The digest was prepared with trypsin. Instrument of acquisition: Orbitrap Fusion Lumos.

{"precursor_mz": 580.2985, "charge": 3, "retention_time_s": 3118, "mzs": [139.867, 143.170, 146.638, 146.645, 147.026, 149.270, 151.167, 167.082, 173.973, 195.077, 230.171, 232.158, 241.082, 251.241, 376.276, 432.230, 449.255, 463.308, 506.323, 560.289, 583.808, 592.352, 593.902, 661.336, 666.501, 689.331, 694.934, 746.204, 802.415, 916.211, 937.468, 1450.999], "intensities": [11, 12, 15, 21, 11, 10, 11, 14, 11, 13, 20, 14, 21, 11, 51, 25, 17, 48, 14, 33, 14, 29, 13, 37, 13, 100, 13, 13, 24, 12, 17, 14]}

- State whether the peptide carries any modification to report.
  Yes. Modification list: a TMT 6/10/11-plex tag on the N-terminus and a TMT 6/10/11-plex tag on K11.

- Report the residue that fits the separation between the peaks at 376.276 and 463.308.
  Here the gap is 87.032, a match for serine (S) with its residue mass of 87.032.

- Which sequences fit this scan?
  [TMT6plex]-SDQELSEEESK[TMT6plex]
Reliability: 99%

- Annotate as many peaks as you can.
  376.276 y1
463.308 y2
232.158 y2^2
592.352 y3
937.468 y6
432.230 b2
560.289 b3
689.331 b4
802.415 b5
661.336 a4
230.171 whole tag

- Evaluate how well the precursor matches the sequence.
  Theory gives m/z 580.2964; the error is then +3.6 ppm.

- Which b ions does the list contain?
  b2, b3, b4 and b5.